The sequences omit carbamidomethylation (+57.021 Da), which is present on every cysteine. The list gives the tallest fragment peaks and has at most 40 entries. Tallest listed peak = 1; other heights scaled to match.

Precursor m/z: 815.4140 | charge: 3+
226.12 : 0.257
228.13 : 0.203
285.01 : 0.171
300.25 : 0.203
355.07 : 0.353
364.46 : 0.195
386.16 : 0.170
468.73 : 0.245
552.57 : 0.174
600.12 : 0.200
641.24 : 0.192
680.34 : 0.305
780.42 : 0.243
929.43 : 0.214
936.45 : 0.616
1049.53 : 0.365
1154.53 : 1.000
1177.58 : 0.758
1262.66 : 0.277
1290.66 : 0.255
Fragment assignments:
m/z 226.12: internal PQ
m/z 468.73: b9++
m/z 680.34: b6+
m/z 929.43: y8+
m/z 936.45: b9+
m/z 1049.53: b10+
m/z 1154.53: y10+
m/z 1177.58: b11+
m/z 1290.66: b12+
Peptide call: [-17.0265]-QRPSIDAQGLQLPQSYFNAAEK (fairly confident, 90%)
Mass error: +2.9 ppm
Intensity explained: 63%
Cleavages seen: 6 of 21
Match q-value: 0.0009

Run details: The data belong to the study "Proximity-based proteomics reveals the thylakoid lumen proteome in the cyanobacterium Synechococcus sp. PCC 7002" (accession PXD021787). Species listed for the study: Synechococcus sp. and Picosynechococcus sp. PCC 7002. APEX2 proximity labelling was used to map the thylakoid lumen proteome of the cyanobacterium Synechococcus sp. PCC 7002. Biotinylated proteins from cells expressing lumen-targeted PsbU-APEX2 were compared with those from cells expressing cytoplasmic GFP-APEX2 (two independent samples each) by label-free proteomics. Experimental condition: strain: PCC 7002; material: cells; medium: A+ medium, 37 °C, continuous light; treatment: biotin-phenol 2.5 mM 30 min then H2O2 10 mM 1 min (APEX2 labelling); extract: streptavidin enrichment of biotinylated proteins, on-bead trypsin digest. Digestion of the proteins employed trypsin. The spectra were recorded on Q Exactive HF-X. Fragment peaks have been charge-reduced to 1+ wherever their charge could be determined.